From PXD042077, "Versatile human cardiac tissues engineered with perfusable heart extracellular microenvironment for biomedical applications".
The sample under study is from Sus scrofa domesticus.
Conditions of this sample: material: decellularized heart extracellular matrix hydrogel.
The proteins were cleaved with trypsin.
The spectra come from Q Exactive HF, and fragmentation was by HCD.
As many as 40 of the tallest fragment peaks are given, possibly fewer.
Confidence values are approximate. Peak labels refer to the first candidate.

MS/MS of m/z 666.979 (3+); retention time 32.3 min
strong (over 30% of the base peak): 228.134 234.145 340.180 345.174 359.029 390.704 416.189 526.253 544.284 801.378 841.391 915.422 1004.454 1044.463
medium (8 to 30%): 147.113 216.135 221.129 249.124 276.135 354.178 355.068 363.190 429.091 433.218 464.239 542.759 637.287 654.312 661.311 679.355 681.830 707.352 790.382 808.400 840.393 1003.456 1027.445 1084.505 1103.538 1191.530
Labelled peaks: 147.113 y1, 234.145 y2, 363.190 y3, 526.253 y4, 654.312 y5, 801.378 y6, 915.422 y7, 1044.463 y8, 1191.530 y9, 416.189 b3, 544.284 b4, 707.352 b5, 354.178 b5++, 808.400 b6, 1084.505 b8, 542.759 b8++, 216.135 y2-H2O, 345.174 y3-H2O, 637.287 y5-NH3, 1027.445 y8-NH3, 790.382 b6-H2O, 679.355 a5, 661.311 precursor-NH3+++, 221.129 int. TF-CO, 249.124 int. TF, 276.135 int. FQ
Candidate: [+57.0215]-RSDKYTFENFQYESK
Match confidence: 70%